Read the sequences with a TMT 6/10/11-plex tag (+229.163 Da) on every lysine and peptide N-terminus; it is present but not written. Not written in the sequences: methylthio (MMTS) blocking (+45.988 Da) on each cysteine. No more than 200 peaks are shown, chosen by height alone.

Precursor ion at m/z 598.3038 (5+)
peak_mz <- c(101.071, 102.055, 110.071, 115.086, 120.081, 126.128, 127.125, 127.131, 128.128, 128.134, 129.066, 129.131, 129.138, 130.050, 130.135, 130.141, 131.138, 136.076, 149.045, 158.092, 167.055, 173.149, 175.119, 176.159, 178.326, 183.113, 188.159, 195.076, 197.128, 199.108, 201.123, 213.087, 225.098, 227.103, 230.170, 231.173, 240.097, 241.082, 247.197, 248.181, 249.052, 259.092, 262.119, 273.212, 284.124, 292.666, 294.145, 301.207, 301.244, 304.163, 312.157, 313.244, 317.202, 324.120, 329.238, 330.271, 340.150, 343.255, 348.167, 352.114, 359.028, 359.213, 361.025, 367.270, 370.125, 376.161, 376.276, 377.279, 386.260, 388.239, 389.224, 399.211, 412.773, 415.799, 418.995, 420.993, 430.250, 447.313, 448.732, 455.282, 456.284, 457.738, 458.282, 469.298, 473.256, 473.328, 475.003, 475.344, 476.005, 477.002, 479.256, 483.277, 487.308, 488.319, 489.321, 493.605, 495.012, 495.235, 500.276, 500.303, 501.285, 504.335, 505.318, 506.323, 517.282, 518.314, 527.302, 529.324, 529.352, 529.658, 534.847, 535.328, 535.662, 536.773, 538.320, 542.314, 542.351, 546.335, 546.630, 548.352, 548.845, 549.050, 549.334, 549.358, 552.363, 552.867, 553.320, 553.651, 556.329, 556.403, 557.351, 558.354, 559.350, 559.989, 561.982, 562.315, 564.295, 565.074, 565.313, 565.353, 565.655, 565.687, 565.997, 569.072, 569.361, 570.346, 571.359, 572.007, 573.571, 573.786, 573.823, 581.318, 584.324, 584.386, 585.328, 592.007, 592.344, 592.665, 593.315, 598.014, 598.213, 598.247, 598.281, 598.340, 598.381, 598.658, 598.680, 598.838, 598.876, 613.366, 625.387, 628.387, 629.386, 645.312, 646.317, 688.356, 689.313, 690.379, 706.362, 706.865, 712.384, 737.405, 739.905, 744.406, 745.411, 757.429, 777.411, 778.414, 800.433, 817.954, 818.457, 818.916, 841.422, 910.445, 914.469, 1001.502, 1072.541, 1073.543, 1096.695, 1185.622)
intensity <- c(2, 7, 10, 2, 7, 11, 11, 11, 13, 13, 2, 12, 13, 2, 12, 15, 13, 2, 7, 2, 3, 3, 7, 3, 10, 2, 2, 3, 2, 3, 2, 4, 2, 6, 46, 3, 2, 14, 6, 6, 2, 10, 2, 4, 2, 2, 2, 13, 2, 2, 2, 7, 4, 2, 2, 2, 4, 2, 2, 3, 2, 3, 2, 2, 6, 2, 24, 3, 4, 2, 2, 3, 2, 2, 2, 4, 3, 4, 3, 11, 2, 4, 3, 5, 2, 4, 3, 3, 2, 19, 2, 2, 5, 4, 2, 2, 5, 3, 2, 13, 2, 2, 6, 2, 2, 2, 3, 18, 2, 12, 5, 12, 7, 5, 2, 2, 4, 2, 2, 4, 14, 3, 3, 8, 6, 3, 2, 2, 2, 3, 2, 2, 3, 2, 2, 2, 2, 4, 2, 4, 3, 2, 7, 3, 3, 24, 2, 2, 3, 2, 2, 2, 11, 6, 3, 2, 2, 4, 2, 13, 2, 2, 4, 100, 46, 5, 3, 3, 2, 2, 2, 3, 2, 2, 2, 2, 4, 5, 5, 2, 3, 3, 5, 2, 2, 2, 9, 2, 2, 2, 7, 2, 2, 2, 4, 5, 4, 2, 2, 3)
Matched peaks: 101.071 = imm Q, 102.055 = imm E, 110.071 = imm H, 126.128 = reporter, 127.125 = reporter, 127.131 = reporter, 128.128 = reporter, 128.134 = reporter, 129.131 = reporter, 129.138 = reporter, 130.135 = reporter, 130.141 = reporter, 131.138 = reporter, 158.092 = y1-NH3+, 175.119 = y1+, 230.170 = tag ion, 231.173 = tag ion M+1, 273.212 = a1+, 301.207 = b1+, 448.732 = y8-H2O++, 455.282 = b3+, 456.284 = b3+ M+1, 457.738 = y8++, 488.319 = y4+, 489.321 = y4+ M+1, 536.773 = y10++, 556.329 = a4+, 584.324 = b4+, 585.328 = b4+ M+1, 593.315 = y11++, 690.379 = y6+, 706.362 = y13++, 706.865 = y13++ M+1, 712.384 = b5+, 739.905 = b10-H3PO4++, 777.411 = y7+, 778.414 = y7+ M+1, 841.422 = b6+, 910.445 = b7-H3PO4+, 914.469 = y8+, 1001.502 = y9+, 1072.541 = y10+, 1073.543 = y10+ M+1, 1185.622 = y11+
Matches:
#1 APGEQES(ph)PKNPEIASHSSDSLLR (prob. 0.99)
Modified residues: phosphorylation on S7; Chemical formula: C118[13C]8H206N33[15N]2O46P; Calculated monoisotopic mass: 2986.4803 Da; Precursor error: +0.8 ppm; Explained intensity: 30%; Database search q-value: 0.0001; Taxon: Mus musculus; Observed mass: 2986.483 Da; Order taken from the database: P2-G3, S7-N10, P11-E12, S18-D19, S20-L22

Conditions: Sample species: Mus musculus. Experimental condition: strain: C57BL/6J; material: quadriceps muscle; extract: TiO2 phosphopeptide enrichment (acetyl-lysine flow-through); sex: male; mixed groups: young, aged, aged + Corylin, pooled reference. The proteins underwent trypsin digestion. MS instrument: Orbitrap Fusion Lumos.